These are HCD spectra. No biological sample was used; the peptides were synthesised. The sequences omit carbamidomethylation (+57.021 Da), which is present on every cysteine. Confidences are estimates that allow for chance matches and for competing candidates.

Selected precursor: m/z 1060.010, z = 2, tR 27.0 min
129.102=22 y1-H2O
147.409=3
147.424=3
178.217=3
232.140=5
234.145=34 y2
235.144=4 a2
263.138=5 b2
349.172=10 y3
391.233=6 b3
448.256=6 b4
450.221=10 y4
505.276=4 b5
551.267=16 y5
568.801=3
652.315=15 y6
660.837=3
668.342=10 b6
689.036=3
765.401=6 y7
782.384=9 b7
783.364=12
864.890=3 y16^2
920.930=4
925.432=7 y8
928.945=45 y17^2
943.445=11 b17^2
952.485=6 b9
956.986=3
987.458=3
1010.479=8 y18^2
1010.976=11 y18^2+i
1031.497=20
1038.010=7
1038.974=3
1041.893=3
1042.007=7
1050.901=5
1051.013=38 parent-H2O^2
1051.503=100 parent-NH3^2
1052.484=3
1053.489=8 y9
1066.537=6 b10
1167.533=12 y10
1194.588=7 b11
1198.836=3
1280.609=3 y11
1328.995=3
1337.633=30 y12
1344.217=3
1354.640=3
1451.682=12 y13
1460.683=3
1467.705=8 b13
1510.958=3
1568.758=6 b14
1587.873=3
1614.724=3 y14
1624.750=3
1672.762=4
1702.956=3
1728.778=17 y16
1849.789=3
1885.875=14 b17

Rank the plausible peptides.
VYKGGYNGLNQCLTTTDSK (very strong)